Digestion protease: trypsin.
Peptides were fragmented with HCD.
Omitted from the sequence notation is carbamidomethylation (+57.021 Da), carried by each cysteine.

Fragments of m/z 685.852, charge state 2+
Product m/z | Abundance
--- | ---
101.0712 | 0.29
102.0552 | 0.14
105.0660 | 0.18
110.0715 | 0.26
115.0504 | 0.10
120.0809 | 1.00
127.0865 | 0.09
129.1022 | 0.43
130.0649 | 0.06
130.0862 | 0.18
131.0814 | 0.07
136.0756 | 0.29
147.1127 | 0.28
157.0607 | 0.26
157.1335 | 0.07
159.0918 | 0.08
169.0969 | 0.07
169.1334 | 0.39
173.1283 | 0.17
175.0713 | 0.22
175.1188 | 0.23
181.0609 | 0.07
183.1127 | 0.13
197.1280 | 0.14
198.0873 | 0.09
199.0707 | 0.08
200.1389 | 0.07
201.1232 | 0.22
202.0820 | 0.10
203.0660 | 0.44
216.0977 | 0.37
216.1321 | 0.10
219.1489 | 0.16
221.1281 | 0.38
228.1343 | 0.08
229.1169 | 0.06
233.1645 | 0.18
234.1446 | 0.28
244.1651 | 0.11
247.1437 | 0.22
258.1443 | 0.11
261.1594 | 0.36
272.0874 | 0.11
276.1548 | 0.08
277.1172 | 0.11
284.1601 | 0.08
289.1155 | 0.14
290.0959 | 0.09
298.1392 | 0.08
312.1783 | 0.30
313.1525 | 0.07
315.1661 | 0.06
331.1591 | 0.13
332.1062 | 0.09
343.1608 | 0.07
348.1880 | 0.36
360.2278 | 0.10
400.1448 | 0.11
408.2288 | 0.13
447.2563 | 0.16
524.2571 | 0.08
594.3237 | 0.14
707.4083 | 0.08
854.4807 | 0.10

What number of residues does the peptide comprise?
It contains 12 residues.

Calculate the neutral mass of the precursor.
The expression (m/z − 1.00728) × 2 evaluates to 1369.689 Da.

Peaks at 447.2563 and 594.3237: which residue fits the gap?
The distance between the peaks is 147.0674, which fits the residue mass of phenylalanine (F), 147.0684.

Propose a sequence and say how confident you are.
SDSQVFLFVNSK
P(correct): 99%

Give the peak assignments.
- y1 +K, 147.1127
- y2 +S, 234.1446
- y3 +N, 348.1880
- y4 +V, 447.2563
- y5 +F, 594.3237
- y6 +L, 707.4083
- y7 +F, 854.4807
- b2 +SD, 203.0660
- b3 +S, 290.0959
- y1-H2O, 129.1022
- y1-NH3, 130.0862
- y2-H2O, 216.1321
- y3-NH3, 331.1591
- b3-H2O, 272.0874
- b4-H2O, 400.1448
- a2, 175.0713
- internal SQV, 315.1661
- internal VFL, 360.2278
- internal FLF, 408.2288
- immonium Q, 101.0712
- immonium F, 120.0809

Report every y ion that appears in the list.
y1, y2, y3, y4, y5, y6 and y7.

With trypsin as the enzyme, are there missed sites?
Zero missed sites.